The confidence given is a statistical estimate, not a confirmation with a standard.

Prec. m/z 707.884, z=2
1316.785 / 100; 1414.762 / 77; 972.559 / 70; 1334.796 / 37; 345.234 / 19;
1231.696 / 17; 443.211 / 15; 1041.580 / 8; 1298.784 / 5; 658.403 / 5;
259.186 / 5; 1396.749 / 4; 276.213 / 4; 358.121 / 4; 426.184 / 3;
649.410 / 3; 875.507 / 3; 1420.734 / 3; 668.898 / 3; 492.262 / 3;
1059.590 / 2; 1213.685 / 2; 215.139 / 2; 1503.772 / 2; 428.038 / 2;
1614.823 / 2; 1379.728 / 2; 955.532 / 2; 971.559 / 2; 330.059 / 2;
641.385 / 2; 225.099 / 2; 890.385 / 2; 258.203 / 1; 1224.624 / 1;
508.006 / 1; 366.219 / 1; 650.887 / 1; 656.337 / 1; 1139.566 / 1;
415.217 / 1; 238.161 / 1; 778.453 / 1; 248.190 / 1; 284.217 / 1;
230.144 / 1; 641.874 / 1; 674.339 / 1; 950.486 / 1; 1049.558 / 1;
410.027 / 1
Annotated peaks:
| m/z | ion |
|---|---|
| 1414.762 | p |
| 972.559 | y9 |
| 345.234 | b3-H3PO4 |
| 443.211 | b3 |
| 1041.580 | y10-H3PO4 |
| 259.186 | b2-NH3 |
| 276.213 | b2 |
| 426.184 | b3-NH3 |
| 649.410 | y6 |
| 875.507 | y8 |
| 955.532 | y9-NH3 |
| 258.203 | b2-H2O |
| 366.219 | y3 |
| 1139.566 | y10 |
| 415.217 | a3 |
| 238.161 | y2 |
| 778.453 | y7 |
| 950.486 | b8 |
| 1049.558 | b9 |
Peptide: LR(+6.02)S(+79.97)PPEALVQGR(+6.02)
Posterior probability: 99%
Modified residues: a heavy SILAC label on R2, phosphorylation on S3 and a heavy SILAC label on R12
Calculated monoisotopic mass: 1413.7532 Da
Matched intensity: 51%
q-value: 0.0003
Protein match: LIM domain and actin-binding protein 1 (LIMA1, Q9UHB6)
Organism: Homo sapiens
Measured neutral mass: 1413.753 Da
Order taken from the database: L1-R2, A7-L8, G11-R12

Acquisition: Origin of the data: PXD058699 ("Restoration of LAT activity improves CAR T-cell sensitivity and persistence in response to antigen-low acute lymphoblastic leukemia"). The sample was sourced from Homo sapiens. The peptides result from digestion with trypsin. Tandem mass spectra were obtained on Q Exactive HF-X. Fragment m/z values are singly charged equivalents where a charge could be assigned, and as recorded otherwise.